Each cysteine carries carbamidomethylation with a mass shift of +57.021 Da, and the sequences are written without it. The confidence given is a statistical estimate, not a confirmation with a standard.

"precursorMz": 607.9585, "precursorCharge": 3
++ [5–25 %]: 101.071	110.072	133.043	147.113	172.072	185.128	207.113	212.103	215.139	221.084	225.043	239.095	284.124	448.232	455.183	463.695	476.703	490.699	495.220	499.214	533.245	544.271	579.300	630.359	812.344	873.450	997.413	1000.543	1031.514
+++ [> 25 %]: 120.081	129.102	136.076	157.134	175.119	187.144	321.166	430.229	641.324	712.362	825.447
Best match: CKDGFFGNALAPNPADK, high
Elemental formula: C80H120N22O25S
Explained intensity: 65%
Cleavages seen: 8 of 16
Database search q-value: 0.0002
Taxon: Felis catus
Measured neutral mass: 1820.854 Da
Residues whose order the peaks leave open: C1-G7, P14-D16
Peak annotations: 147.113 = y1, 430.229 = y4, 544.271 = y5, 641.324 = y6, 321.166 = y6(2+), 712.362 = y7, 825.447 = y8, 812.344 = b7, 463.695 = b8(2+), 997.413 = b9, 499.214 = b9(2+), 129.102 = y1-H2O, 455.183 = b8-NH3(2+), 490.699 = b9-NH3(2+), 133.043 = a1, 157.134 = internal AL-CO, 172.072 = internal GN, 185.128 = internal AL, 212.103 = internal PN, 284.124 = internal PAD, 495.220 = internal PNPAD, 120.081 = immonium F

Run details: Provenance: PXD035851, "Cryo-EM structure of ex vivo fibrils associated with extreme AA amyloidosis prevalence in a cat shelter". Species: Felis catus. Kidney amyloid fibrils extracted by collagenase digestion, Tris-EDTA homogenisation and water extraction; urea/DTT solubilised, alkylated, trypsin digested, C18 cleanup; nanoLC C18 70 min gradient, Q Exactive positive mode, top-10 HCD DDA. Sample details: strain: domestic short hair; material: kidney; health: AA amyloidosis with renal failure; setting: animal shelter. Enzyme used for proteolysis: trypsin. The instrument in this experiment was Q Exactive; ions were fragmented by HCD.